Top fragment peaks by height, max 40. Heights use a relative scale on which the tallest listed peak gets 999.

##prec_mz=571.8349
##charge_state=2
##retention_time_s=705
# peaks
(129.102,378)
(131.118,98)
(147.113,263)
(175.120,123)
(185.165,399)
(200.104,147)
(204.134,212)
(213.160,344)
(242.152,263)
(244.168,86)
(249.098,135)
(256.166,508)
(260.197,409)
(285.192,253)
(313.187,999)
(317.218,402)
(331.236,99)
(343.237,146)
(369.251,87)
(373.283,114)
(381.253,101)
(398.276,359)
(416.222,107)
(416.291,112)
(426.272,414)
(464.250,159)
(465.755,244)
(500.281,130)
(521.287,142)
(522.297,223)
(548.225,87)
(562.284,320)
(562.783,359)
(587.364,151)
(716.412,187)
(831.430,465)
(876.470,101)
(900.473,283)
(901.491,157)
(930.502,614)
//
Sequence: VLVDEGQKVR
Match confidence: 90%
Modified residues: none
Molecular formula: C49H87N15O16
Precursor error: +8.5 ppm
Backbone bonds with an ion: 6 of 9
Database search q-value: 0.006
Residues whose order the peaks leave open: G6-V9
Ion assignments:
y1 +R 175.120
y5 587.364
y6 +E 716.412
y7 +D 831.430
y7^2 416.222
y8 +V 930.502
y8^2 465.755
y9^2 +L 522.297
b2 +VL 213.160
a2 185.165

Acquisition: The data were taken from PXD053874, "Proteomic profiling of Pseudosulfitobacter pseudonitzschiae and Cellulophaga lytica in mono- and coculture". Organisms in this study: Cellulophaga lytica and Pseudosulfitobacter pseudonitzschiae. Conditions of this sample: material: cells from agar colonies; medium: RMAR agar (1.2% agar). Enzymatic digestion was performed using trypsin. Instrument: Orbitrap Exploris 480, HCD.